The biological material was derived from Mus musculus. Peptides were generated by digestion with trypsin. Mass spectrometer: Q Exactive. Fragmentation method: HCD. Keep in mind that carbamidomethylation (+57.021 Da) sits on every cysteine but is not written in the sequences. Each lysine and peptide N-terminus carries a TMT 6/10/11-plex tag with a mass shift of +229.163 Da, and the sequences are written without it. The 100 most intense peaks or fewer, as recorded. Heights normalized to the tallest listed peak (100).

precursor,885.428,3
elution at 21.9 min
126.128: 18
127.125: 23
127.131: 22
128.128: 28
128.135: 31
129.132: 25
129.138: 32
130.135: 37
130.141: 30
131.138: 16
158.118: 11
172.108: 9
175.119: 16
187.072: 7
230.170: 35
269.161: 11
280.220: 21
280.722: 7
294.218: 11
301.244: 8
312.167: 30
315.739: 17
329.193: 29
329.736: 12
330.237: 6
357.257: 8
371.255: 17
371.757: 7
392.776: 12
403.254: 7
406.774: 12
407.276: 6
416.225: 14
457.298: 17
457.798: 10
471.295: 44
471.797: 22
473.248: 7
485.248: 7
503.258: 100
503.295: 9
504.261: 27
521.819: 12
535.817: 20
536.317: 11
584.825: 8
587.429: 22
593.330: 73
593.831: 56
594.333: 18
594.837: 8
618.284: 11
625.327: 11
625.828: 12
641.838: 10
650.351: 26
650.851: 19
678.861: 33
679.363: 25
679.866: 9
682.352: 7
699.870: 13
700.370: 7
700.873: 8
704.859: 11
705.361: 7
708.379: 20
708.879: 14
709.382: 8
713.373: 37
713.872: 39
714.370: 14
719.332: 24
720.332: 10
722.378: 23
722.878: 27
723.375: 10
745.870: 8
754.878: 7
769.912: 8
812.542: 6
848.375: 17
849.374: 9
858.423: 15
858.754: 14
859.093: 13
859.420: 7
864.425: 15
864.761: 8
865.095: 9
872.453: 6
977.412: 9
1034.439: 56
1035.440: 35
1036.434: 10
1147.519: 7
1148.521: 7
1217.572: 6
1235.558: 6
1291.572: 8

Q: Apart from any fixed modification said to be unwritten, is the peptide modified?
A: Yes, the following: oxidation on M3.

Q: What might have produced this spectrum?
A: KAM[Oxidation]AEEDNGSIGEETDSSPGR (confidence 99%)

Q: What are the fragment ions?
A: 175.12 y1 +R | 329.19 y3 +PG | 416.23 y4 +S | 503.26 y5 +S | 618.28 y6 +D | 719.33 y7 +T | 848.38 y8 +E | 977.41 y9 +E | 1034.44 y10 +G | 1147.52 y11 +I | 1291.57 y13 +GS | 587.43 b1 +K | 294.22 b1^2 | 329.74 b2^2 +A | 403.25 b3^2 +M[Oxidation] | 503.30 b5^2 +AE | 625.33 b7^2 +ED | 682.35 b8^2 +N | 312.17 y3-NH3 | 485.25 y5-H2O | 812.54 b4-CH4SO | 745.87 b10-NH3^2 | 230.17 intact tag | 126.13 reporter | 127.13 reporter | 127.13 reporter | 128.13 reporter | 128.14 reporter | 129.13 reporter | 129.14 reporter | 130.14 reporter | 130.14 reporter | 131.14 reporter | 330.24 b2^2 13C | 504.26 y5 13C | 625.83 b7^2 13C | 720.33 y7 13C | 849.37 y8 13C | 1035.44 y10 13C | 1148.52 y11 13C

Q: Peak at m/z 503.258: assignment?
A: Peak m/z 503.258 -> y5: the last 5 residues (SSPGR), charge 1+.

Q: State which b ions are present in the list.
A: b1, b2, b3, b5, b7 and b8.